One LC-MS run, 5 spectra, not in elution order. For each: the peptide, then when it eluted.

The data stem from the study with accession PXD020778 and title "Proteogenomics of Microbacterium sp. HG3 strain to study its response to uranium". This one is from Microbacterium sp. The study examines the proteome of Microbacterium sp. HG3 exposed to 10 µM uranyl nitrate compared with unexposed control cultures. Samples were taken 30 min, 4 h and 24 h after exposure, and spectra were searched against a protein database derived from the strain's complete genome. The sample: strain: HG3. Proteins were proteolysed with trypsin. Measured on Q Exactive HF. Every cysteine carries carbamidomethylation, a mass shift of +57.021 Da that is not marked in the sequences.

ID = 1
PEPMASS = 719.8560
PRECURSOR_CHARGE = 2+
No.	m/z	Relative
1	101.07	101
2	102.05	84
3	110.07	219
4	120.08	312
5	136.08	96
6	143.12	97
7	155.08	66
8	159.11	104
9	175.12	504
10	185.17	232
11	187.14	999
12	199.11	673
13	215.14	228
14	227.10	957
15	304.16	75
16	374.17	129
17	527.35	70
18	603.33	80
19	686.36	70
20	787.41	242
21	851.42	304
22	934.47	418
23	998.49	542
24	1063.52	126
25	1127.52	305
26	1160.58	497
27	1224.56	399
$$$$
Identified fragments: 175.12 y1; 304.16 y2; 603.33 y4; 851.42 y6; 998.49 y7; 1127.52 y8; 1224.56 y9; 215.14 b2; 686.36 y5-CH4SO; 787.41 y6-CH4SO; 1063.52 y8-CH4SO; 1160.58 y9-CH4SO; 187.14 a2; 199.11 internal PE-CO; 227.10 internal PE; 374.17 internal PEF; 102.05 immonium E; 120.08 immonium F
Sequences that fit:
- TLPEFTM[+15.9949]LWER	99%
Elution time: 89.6 minutes

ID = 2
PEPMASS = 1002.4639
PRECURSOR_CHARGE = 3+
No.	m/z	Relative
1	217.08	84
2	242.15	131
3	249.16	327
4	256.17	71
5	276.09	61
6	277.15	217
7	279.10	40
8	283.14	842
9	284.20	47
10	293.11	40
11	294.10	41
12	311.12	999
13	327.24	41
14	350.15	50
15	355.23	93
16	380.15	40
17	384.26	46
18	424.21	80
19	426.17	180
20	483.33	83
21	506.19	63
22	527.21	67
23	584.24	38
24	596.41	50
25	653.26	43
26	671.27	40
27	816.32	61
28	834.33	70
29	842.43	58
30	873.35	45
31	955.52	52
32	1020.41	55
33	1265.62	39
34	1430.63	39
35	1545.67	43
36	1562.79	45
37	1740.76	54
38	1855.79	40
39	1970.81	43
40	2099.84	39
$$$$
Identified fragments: 311.12 y2; 424.21 y3; 1265.62 y11; 426.17 b3; 527.21 b4; 584.24 b5; 671.27 b6; 834.33 b7; 1020.41 b8; 1740.76 b14; 1855.79 b15; 1970.81 b16; 2099.84 b17; 293.11 y2-H2O; 653.26 b6-H2O; 816.32 b7-H2O; 283.14 a2; 217.08 internal DT; 242.15 internal AAV; 249.16 internal LY-CO; 256.17 internal IAA; 277.15 internal LY; 279.10 internal YD; 284.20 internal AVL; 350.15 internal YW; 355.23 internal IAAV; 384.26 internal KIAA
Sequences that fit:
- FYDTGSYWYDKSNIDDEKIAAVLYE	99%
Elution time: 95.5 minutes

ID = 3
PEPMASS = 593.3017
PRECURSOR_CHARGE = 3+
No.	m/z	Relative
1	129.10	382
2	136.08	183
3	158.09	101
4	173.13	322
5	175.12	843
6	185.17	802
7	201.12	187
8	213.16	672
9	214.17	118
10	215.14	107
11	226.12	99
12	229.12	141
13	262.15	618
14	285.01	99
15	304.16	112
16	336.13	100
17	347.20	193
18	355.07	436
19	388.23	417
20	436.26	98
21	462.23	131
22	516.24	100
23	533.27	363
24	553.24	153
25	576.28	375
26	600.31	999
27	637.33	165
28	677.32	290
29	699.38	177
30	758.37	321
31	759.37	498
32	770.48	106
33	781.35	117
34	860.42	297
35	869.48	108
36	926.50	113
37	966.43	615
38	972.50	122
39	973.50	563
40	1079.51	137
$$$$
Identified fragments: 175.12 y1; 388.23 y3; 600.31 y5; 699.38 y6; 869.48 y8; 926.50 y9; 553.24 b6; 781.35 b8; 966.43 b11; 1079.51 b12; 158.09 y1-NH3
Sequences that fit:
- HADGTAIDAGGLVPDVNR	99%
Elution time: 50.0 minutes

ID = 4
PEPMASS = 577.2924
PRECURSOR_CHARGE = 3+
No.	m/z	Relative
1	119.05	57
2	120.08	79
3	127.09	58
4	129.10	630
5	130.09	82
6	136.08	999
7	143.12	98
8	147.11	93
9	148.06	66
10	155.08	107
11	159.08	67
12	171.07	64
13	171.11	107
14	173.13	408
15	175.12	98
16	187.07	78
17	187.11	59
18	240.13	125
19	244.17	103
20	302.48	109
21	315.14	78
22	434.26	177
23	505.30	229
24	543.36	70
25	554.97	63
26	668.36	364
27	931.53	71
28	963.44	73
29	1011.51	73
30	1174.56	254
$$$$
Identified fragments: 147.11 y1; 434.26 y4; 505.30 y5; 668.36 y6; 1011.51 y9; 1174.56 y10; 171.11 b2; 963.44 b8; 129.10 y1-H2O; 130.09 y1-NH3; 143.12 a2; 159.08 internal AS; 187.07 internal GE; 136.08 immonium Y
Sequences that fit:
- LGEQKYEDVYASTVK	99%
Elution time: 35.9 minutes

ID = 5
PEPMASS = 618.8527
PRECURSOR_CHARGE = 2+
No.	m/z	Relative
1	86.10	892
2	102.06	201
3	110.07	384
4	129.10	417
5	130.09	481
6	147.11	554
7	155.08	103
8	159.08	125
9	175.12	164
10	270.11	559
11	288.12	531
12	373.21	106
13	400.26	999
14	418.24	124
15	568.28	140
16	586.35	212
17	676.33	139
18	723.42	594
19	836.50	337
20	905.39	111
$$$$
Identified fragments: 147.11 y1; 400.26 y4; 586.35 y6; 723.42 y7; 836.50 y8; 159.08 b2; 288.12 b3; 129.10 y1-H2O; 130.09 y1-NH3; 270.11 b3-H2O; 155.08 internal PG; 86.10 immonium L/I; 102.06 immonium E; 110.07 immonium H
Sequences that fit:
- ASEILHSVPGVK	99%
Another precursor seems to contribute: TDHTLPATINDEEATAR, 3+, precursor 618.97. Ions: 175.12 y1; 418.24 y4; 568.28 b5; 676.33 y6; 905.39 y8
Elution time: 30.8 minutes